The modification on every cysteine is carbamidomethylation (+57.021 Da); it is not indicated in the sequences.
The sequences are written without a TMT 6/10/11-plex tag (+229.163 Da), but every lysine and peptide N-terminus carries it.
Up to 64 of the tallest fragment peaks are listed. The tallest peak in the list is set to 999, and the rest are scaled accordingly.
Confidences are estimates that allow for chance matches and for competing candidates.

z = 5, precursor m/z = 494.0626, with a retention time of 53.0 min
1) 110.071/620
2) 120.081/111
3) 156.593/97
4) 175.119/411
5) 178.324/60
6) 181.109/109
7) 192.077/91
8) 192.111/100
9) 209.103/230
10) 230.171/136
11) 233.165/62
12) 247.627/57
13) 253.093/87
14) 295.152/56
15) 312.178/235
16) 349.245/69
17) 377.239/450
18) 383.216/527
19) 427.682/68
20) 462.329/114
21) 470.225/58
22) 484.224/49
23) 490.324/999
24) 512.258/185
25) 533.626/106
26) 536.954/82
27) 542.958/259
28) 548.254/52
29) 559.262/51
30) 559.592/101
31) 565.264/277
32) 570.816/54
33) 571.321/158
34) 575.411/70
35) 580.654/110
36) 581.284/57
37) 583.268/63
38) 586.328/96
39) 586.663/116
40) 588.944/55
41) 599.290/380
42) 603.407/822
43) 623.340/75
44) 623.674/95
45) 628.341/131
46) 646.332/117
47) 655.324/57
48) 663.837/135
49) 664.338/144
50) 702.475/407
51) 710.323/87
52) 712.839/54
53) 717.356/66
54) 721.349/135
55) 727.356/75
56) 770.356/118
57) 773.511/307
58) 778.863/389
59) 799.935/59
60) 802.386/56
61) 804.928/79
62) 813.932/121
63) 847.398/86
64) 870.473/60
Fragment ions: H immonium (110.071) | F immonium (120.081) | y(2)++ (156.593) | y(1) (175.119) | int. AH-CO (181.109) | y(3)++ (192.111) | int. AH (209.103) | tag ion (230.171) | y(4)-H2O++ (247.627) | int. HD (253.093) | y(2)-NH3 (295.152) | y(2) (312.178) | a(1) (349.245) | b(1) (377.239) | y(3) (383.216) | a(2) (462.329) | b(2) (490.324) | y(4) (512.258) | b(12)+++ (542.958) | y(14)+++ (565.264) | b(8)++ (570.816) | a(3) (575.411) | b(13)+++ (580.654) | y(5)-H2O (581.284) | y(15)+++ (588.944) | y(5) (599.290) | b(3) (603.407) | b(14)+++ (623.340) | b(14)+++ isotope (623.674) | y(11)-NH3++ (655.324) | y(11)++ (663.837) | y(11)++ isotope (664.338) | b(4) (702.475) | y(6)-NH3 (710.323) | y(12)-NH3++ (712.839) | y(12)++ (721.349) | y(6) (727.356) | y(13)-NH3++ (770.356) | b(5) (773.511) | y(13)++ (778.863) | b(12)-H2O++ (804.928) | b(12)++ (813.932) | y(14)++ (847.398) | b(13)++ (870.473)
Putative peptide: FLIVAHDDGRWSLQSEAHR
P(correct): 99%
Modified residues: only the fixed ones
Elemental formula: C107[13C]4H169N32[15N]O31
Theoretical neutral mass: 2465.2767 Da
Error: -0.0 ppm
From protein: Fascin (FSCN1, Q16658)
Residues: 91-109
Neutral mass: 2465.277 Da
Stretches of unproven order: G9-S12

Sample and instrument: Sample species: Homo sapiens. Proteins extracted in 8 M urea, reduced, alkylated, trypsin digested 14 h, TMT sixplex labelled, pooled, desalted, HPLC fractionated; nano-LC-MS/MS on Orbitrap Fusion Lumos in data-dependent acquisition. Cleaved with trypsin. MS/MS on Orbitrap Fusion Lumos, fragmentation by HCD.